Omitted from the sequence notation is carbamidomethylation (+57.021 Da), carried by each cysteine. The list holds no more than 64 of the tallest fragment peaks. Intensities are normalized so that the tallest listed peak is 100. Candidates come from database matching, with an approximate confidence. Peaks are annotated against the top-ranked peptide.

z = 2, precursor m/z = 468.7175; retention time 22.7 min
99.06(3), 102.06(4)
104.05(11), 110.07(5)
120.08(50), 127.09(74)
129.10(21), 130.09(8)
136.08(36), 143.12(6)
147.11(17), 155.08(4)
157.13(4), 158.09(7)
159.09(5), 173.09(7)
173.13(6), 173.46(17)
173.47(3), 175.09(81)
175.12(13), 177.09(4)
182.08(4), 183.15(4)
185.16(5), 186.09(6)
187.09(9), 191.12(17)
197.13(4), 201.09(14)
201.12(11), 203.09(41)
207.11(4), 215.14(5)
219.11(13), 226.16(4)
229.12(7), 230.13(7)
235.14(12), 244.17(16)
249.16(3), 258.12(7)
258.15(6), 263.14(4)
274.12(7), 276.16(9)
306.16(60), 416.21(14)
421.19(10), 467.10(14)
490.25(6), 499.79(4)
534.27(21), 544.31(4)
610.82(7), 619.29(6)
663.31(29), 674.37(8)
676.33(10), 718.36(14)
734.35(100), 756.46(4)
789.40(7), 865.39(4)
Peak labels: 102.06 immonium E, 104.05 immonium M, 158.09 y1-NH3, 173.09 int(AE-CO), 175.09 a2, 175.12 y1, 201.09 int(AE), 201.12 int(ID-CO), 203.09 b2, 229.12 int(ID), 274.12 b3, 306.16 y2, 421.19 y3, 534.27 y4, 663.31 y5, 734.35 y6, 865.39 y7
Assignment: AMAEIDMR, near certain
Calculated mass: 935.4205 Da
Precursor mass error: -0.0 ppm
Intensity explained: 46%
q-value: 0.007
Order not fixed by the main ion series: none

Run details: The protease here was trypsin. Acquisition details: instrument Orbitrap Fusion, fragmentation HCD.